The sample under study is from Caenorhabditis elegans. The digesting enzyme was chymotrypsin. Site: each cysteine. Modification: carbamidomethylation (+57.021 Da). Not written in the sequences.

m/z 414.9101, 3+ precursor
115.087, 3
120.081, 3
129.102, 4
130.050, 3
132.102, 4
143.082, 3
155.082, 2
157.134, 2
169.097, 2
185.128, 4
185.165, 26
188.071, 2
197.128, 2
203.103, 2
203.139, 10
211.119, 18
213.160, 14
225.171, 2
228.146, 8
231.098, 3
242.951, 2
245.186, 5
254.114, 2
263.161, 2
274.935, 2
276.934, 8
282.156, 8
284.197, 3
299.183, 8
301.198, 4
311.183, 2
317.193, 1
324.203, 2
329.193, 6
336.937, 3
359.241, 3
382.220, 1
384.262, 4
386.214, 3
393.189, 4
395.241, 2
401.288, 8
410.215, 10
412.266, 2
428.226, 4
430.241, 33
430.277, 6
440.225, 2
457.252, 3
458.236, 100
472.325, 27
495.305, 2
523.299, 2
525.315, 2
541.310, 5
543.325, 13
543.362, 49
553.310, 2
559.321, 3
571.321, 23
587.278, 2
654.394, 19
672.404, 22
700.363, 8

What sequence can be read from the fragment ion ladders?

Precursor at m/z 414.9101 and 3+, hence neutral mass 1241.708 Da.

y ladder as read from the C-terminus, with water plus a proton (19.018) as the base:
y1 132.102: +113.084 = L/I
y2 245.186: +113.084 = L/I
y3 401.288: +156.102 = R
y4 472.325: +71.037 = A
y5 543.362: +71.037 = A
y6 672.404: +129.042 = E
Step from the last y ion to MH+: 570.31 = unidentified residues

b series, read from the N-terminus, beginning at a proton (1.007):
b2 228.146: +227.139 = a gap, perhaps A + R, or L/I + N, or Q + V
b3 329.193: +101.047 = T
b4 458.236: +129.043 = E
b5 571.321: +113.085 = L/I
b6 700.363: +129.042 = E

From these steps alone: [227.139]TELEAARLL. Mass does not tell L from I, so L stands for either.

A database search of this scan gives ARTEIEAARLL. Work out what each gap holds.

227.139 Da is AR, whose residues add up to 227.138.
Calculated mass 1241.709 Da; observed 1241.708 Da.

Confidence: confident, 99%
Marked peaks: 115.087 int AA-CO | 132.102 y1 | 143.082 int AA | 203.103 int TE-CO | 211.119 b2-NH3 | 228.146 b2 | 231.098 int TE | 245.186 y2 | 299.183 int AAR | 301.198 a3 | 311.183 b3-H2O | 329.193 b3 | 384.262 y3-NH3 | 401.288 y3 | 412.266 int AARL | 428.226 int EAAR | 430.241 a4 | 440.225 b4-H2O | 458.236 b4 | 472.325 y4 | 543.325 a5 | 543.362 y5 | 553.310 b5-H2O | 571.321 b5 | 654.394 y6-H2O | 672.404 y6 | 700.363 b6